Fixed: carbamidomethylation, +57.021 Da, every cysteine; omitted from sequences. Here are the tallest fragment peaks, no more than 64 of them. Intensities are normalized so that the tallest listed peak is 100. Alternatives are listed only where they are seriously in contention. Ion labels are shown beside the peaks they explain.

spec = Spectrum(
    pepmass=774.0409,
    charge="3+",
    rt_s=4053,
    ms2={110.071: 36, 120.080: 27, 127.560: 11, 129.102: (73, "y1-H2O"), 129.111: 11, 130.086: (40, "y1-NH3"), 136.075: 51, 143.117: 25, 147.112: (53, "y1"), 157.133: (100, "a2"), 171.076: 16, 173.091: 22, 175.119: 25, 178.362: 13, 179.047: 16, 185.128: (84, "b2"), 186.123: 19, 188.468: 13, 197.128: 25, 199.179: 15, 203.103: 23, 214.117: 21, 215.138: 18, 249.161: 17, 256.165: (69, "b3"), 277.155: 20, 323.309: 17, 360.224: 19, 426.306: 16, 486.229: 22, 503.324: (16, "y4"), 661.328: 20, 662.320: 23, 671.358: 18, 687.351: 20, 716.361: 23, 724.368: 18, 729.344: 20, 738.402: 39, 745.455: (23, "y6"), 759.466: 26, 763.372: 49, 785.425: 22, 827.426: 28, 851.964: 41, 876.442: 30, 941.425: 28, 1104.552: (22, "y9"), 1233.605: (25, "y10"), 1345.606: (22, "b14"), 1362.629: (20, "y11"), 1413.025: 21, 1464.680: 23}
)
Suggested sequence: AIAIASGSGETEEEDDLEDLKK
Estimated probability: 90%
Mods: none; Elemental formula: C96H158N24O42; Cleavages seen: 9 of 21; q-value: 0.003; Stretches of unproven order: A1-I2, I4-T11, L17-E18, D19-K21

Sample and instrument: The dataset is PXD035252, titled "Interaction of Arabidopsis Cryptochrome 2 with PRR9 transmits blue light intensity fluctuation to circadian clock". Species sampled: Arabidopsis thaliana. Conditions of this sample: genotype: PRR9:PRR9-GFP transgenic; material: seedlings; treatment: blue light 40 µmol m-2 s-1; time: 5 h blue light from ZT0 (ZT5); medium: MS medium with 3% sucrose; extract: GFP-Trap immunoprecipitation of PRR9-GFP, on-bead trypsin digest. The protein sample was treated with trypsin for digestion. Fragment spectra were generated by HCD and measured on Orbitrap Fusion Lumos.